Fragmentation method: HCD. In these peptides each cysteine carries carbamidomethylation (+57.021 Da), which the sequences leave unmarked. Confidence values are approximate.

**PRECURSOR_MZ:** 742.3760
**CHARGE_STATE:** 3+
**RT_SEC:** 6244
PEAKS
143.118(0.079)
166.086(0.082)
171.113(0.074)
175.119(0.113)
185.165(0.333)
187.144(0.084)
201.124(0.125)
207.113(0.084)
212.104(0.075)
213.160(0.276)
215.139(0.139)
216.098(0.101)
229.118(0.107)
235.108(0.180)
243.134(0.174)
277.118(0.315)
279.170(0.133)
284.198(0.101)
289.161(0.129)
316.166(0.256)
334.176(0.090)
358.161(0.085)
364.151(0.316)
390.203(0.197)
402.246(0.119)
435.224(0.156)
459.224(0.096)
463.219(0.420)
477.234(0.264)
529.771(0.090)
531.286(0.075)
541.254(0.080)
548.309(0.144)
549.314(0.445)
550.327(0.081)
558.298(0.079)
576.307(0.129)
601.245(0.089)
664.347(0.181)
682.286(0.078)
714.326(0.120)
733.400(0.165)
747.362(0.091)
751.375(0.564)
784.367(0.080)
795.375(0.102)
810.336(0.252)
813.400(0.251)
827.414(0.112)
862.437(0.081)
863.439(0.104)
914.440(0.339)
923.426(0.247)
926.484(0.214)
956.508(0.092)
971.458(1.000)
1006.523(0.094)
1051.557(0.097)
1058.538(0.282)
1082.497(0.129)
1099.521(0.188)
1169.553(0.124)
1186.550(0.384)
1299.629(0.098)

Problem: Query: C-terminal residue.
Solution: R, that is, arginine.

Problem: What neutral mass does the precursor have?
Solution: By the relation M = (m/z − 1.00728) × 3, M is 2224.106 Da.

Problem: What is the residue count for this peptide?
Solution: It has 20 residues.

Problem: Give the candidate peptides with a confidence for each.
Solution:
  LVLDEADGLLSQGYSDFINR, probability 0.99

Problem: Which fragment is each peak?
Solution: 175.119 (y1); 289.161 (y2); 402.246 (y3); 549.314 (y4); 664.347 (y5); 751.375 (y6); 914.440 (y7); 971.458 (y8); 1099.521 (y9); 1186.550 (y10); 1299.629 (y11); 213.160 (b2); 813.400 (b8); 926.484 (b9); 1082.497 (y9-NH3); 541.254 (y9-H2O++); 784.367 (y14-NH3++); 185.165 (a2); 143.118 (int. GL-CO); 171.113 (int. GL); 201.124 (int. LS); 216.098 (int. SQ); 229.118 (int. LD); 284.198 (int. GLL); 358.161 (int. LDE); 463.219 (int. SDFI)